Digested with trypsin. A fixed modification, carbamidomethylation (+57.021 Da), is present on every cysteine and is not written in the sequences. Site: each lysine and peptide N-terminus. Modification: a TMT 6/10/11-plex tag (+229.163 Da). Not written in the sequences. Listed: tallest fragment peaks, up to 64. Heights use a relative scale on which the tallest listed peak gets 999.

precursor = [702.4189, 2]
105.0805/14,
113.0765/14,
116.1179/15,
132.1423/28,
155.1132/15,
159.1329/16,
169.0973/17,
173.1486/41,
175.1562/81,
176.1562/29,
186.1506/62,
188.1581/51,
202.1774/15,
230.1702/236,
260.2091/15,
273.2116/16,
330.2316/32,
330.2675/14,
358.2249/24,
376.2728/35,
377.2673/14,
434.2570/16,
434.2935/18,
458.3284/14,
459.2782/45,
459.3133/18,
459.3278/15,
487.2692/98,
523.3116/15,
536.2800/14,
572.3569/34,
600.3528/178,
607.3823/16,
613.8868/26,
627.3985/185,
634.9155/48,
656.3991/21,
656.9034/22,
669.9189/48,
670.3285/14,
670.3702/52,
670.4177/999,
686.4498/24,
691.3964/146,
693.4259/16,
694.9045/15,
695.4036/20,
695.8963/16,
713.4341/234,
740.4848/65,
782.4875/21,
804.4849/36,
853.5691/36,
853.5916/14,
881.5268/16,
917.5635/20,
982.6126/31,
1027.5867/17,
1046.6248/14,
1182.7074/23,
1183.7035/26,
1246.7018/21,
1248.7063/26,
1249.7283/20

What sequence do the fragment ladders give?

For the precursor at m/z 702.4189 in charge state 2+, the neutral mass is 1402.823 Da.

Starting from water plus a proton (19.018), the y series reads from the C-terminus:
y1 376.2728: +357.2550 = K(+229.16)
y2 523.3116: +147.0388 = M(+15.99)
y4 691.3964: +168.0848 = a gap that may be A + P (this step gives no order)
y5 804.4849: +113.0885 = L/I
y6 917.5635: +113.0786 = L/I
y7 1046.6248: +129.0613 = E
What is left from the last y ion to MH+: 357.21 = Q with the terminal +229.16

Start at 1.007 (a proton) and follow the b series from the N-terminus:
b1 358.2249: +357.2176 = Q with the terminal +229.16
b2 487.2692: +129.0443 = E
b3 600.3528: +113.0836 = L/I
b4 713.4341: +113.0813 = L/I
b6 881.5268: +168.0927 = a gap that may be A + P (this step gives no order)
Gap between the last b ion and the whole peptide (MH+, less water): 504.29 = a gap that may be K(+229.16) + M(+15.99) (this step gives no order)

Result: QELL(168.0927 Da)M(ox)K, incomplete where a mass is shown. Read L as L or I.

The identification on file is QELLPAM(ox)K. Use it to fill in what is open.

PA weighs 168.090, for the gap of 168.0927.
Calculated mass 1402.826 Da; observed 1402.823 Da.

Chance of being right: 0.99
Ion assignments: prec-CH4SO 2+ (670.4177), tag ion (230.1702), b4 (713.4341), y4-CH4SO (627.3985), b3 (600.3528), y4 (691.3964), b2 (487.2692), y5-CH4SO (740.4848), a2 (459.2782), y6-CH4SO (853.5691), y5 (804.4849), y1 (376.2728), a3 (572.3569), a1 (330.2316), y7-CH4SO (982.6126), b1 (358.2249), y6 (917.5635), y2-CH4SO (459.3133), b6 (881.5268), prec-H2O 2+ (693.4259), y2 (523.3116), y7 (1046.6248)